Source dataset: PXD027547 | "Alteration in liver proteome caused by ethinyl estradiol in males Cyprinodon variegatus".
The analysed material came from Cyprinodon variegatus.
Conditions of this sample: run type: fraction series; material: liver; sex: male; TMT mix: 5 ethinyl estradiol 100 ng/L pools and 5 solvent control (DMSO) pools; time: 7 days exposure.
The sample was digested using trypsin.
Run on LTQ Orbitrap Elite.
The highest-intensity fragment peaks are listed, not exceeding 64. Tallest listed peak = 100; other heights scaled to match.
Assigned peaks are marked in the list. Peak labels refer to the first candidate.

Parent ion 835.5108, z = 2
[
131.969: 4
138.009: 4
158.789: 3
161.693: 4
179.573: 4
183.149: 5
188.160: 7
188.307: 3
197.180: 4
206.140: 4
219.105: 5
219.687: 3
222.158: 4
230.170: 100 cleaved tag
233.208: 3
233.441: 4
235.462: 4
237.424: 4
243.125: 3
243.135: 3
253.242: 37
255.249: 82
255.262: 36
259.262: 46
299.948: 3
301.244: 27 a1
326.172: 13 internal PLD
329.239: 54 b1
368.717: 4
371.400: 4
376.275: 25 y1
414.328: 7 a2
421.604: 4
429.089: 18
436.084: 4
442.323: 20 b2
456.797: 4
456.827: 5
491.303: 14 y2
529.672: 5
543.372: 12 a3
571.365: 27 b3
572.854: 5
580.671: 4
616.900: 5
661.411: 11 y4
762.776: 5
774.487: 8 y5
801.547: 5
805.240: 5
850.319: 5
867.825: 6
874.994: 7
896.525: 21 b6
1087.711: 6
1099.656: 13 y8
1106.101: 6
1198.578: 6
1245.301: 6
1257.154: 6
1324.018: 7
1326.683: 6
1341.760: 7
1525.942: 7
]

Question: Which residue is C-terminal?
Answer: Lysine (K)

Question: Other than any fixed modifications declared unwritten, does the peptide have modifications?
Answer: Affirmative: a TMT 6/10/11-plex tag on the N-terminus and a TMT 6/10/11-plex tag on K11.

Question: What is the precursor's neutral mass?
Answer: 1669.007 Da = 2 × (m/z − 1.00728).

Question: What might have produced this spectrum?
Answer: [+229.1629]-VIEPLDIGIDK[+229.1629] - very strong, 99%

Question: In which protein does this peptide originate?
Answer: Collagen type VI alpha 3 chain (A0A3Q2GEP3), residues 403 to 413; it is shared, with other genes numbering 1.

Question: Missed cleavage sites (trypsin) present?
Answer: Missed sites: 0.

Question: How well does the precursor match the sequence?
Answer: +0.2 ppm, based on a calculated m/z of 835.5107.

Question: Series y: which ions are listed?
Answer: y1, y2, y4, y5 and y8.